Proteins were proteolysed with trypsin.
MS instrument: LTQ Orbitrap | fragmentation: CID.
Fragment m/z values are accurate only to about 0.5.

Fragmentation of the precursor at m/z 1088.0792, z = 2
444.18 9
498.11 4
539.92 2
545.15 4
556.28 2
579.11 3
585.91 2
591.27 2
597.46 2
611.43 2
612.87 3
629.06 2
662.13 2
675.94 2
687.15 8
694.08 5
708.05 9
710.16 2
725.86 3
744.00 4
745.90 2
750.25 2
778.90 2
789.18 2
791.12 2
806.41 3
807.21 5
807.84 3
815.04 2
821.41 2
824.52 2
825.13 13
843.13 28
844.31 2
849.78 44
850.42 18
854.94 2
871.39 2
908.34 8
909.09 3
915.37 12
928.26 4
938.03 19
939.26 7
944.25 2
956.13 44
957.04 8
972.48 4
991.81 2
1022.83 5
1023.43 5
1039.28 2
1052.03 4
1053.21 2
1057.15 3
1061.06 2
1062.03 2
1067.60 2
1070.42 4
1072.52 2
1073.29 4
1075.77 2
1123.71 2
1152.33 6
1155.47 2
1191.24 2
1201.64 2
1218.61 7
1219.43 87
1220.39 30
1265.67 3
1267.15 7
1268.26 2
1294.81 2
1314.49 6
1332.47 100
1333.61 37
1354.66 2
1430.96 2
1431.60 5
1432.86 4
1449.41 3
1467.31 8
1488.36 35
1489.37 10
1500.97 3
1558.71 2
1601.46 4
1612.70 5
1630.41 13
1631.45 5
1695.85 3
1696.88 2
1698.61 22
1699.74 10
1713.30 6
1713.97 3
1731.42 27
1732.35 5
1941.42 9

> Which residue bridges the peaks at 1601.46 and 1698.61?
A difference of 97.15 is observed; it matches proline (P), residue mass 97.05.

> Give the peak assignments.
ion	m/z
y4	444.18
y5	545.15
y6	708.05
y8	908.34
y11	1219.43
y12	1332.47
y13	1431.60
y14	1488.36
y15	1601.46
y16	1698.61
y16++	849.78
y17++	915.37
b6	687.15
b7	744.00
b8	843.13
b9	956.13
b11	1152.33
b12	1267.15
b14	1467.31
b15	1630.41
b16	1731.42
y12-H2O	1314.49
b7-H2O	725.86
b8-H2O	825.13
b9-H2O	938.03
b14-H2O	1449.41
a8	815.04
a9	928.26
b8 iso1	844.31
b9 iso1	957.04
y11 iso1	1220.39
b12 iso1	1268.26
y12 iso1	1333.61
y14 iso1	1489.37
b15 iso1	1631.45
y16 iso1	1699.74
b16 iso1	1732.35

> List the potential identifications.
{"TEDMPIGVLPVDSIYTPISK": "99%"}

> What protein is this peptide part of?
DNA-directed RNA polymerase subunit alpha (rpoA, A0A2T5IP77), residues 156 to 175.

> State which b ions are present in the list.
b6, b7, b8, b9, b11, b12, b14, b15 and b16.

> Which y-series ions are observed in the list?
y4, y5, y6, y8, y11, y12, y13, y14, y15, y16 and y17.